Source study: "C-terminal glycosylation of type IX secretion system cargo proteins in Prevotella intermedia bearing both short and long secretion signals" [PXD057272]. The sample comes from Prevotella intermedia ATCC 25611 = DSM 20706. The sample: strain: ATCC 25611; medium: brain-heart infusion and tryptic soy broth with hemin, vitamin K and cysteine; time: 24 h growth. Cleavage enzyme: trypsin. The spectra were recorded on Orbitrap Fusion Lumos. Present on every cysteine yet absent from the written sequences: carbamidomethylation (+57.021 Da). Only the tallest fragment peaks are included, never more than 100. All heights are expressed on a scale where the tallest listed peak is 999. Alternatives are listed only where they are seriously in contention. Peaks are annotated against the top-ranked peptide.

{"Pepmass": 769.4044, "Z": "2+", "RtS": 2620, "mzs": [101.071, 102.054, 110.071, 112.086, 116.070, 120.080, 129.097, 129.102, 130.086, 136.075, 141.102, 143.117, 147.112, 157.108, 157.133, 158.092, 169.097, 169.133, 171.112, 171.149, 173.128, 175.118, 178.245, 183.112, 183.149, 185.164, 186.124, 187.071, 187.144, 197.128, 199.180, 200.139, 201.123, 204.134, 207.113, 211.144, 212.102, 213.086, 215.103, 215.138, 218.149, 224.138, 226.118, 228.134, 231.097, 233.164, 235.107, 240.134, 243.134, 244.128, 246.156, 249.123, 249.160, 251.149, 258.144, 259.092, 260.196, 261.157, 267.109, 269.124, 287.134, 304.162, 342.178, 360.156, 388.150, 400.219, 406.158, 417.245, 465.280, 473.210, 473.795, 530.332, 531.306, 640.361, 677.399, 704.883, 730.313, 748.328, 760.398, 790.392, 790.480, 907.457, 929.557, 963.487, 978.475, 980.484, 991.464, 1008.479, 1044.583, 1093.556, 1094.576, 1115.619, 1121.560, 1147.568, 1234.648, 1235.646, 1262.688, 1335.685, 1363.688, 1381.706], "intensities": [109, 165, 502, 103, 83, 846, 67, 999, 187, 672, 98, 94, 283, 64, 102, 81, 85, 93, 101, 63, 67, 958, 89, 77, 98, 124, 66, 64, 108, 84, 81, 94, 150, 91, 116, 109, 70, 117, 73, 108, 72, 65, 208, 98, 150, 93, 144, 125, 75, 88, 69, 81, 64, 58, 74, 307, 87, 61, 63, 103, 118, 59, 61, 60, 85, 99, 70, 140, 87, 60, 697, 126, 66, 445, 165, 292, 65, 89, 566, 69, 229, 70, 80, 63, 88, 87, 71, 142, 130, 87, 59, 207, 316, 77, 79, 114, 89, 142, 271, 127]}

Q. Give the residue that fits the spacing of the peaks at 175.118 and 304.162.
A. Gap of 129.044 observed, consistent with residue mass 129.043 for glutamate (E).

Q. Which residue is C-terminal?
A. Residue: arginine (R).

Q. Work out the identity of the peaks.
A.
- a1, 102.054
- immonium R-NH3, 112.086
- immonium F, 120.080
- y1-H2O, 157.108
- y1-NH3, 158.092
- y1, 175.118
- internal-AD, 187.071
- internal-IE-CO, 215.138
- a2, 231.097
- internal-LF-CO, 233.164
- internal-IE, 243.134
- b2, 259.092
- internal-LF, 261.157
- y2-NH3, 287.134
- y2, 304.162
- b3-H2O, 388.150
- y3-NH3, 400.219
- b3, 406.158
- y3, 417.245
- y7-NH3++, 465.280
- y7++, 473.795
- y4, 530.332
- y8++, 531.306
- y10++, 640.361
- y5, 677.399
- y11++, 704.883
- b6-H2O, 730.313
- b6, 748.328
- parent-H2O++, 760.398
- y6, 790.480
- y7-NH3, 929.557
- a8, 980.484
- b8, 1008.479
- y8-NH3, 1044.583
- y9-NH3, 1115.619
- b9, 1121.560
- b10, 1234.648
- b10 13C, 1235.646
- y10-NH3, 1262.688
- a11, 1335.685
- b11, 1363.688

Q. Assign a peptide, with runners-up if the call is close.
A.
1) EEFADRLFIIER: 0.99

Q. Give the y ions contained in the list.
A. y1, y2, y3, y4, y5, y6, y7, y8, y10 and y11.

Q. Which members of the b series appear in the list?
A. b2, b3, b6, b8, b9, b10 and b11.

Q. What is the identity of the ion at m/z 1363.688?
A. The peak at m/z 1363.688 belongs to b11, i.e. the first 11 residues (EEFADRLFIIE), charge 1+.

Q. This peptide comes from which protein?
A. Polyprenol monophosphomannose synthase (CLI71_10995, A0A246EX85), residues 55 to 66; number of other genes with the same peptide: 3.